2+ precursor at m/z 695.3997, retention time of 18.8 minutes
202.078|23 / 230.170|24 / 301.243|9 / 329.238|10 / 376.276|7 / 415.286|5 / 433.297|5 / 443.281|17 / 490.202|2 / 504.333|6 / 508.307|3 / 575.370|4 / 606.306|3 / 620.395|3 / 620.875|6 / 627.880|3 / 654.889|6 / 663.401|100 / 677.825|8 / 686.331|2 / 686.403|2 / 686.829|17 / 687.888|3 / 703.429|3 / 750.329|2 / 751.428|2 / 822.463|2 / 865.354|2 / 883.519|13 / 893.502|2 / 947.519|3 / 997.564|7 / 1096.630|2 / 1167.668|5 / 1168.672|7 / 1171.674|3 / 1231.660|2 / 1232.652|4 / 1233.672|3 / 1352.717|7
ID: [+229.1629]-VNPM[+15.9949]QAAGK[+229.1629] (99%)
Calculated monoisotopic mass: 1388.7852 Da; Intensity explained: 66%; Bond coverage: 7 of 8; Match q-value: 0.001; Neutral mass: 1388.785 Da; Residues whose order the peaks leave open: P3-M4
Labelled peaks:
202.078|23 <?> / 230.170|24 <cleaved tag> / 301.243|9 <a1> / 329.238|10 <b1> / 376.276|7 <y1> / 415.286|5 <a2> / 433.297|5 <y2> / 443.281|17 <b2> / 490.202|2 <?> / 504.333|6 <y3> / 508.307|3 <?> / 575.370|4 <y4> / 606.306|3 <?> / 620.395|3 <?> / 620.875|6 <?> / 627.880|3 <?> / 654.889|6 <?> / 663.401|100 <parent-CH4SO^2+> / 677.825|8 <?> / 686.331|2 <?> / 686.403|2 <?> / 686.829|17 <?> / 687.888|3 <?> / 703.429|3 <y5> / 750.329|2 <?> / 751.428|2 <b5-CH4SO> / 822.463|2 <b6-CH4SO> / 865.354|2 <?> / 883.519|13 <y7-CH4SO> / 893.502|2 <b7-CH4SO> / 947.519|3 <y7> / 997.564|7 <y8-CH4SO> / 1096.630|2 <?> / 1167.668|5 <?> / 1168.672|7 <?> / 1171.674|3 <?> / 1231.660|2 <?> / 1232.652|4 <?> / 1233.672|3 <?> / 1352.717|7 <?>

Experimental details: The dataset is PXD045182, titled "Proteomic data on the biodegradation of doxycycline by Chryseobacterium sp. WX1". The sample comes from Chryseobacterium sp. P567. Digest: trypsin. Spectra from Orbitrap Exploris 480, fragmentation method HCD.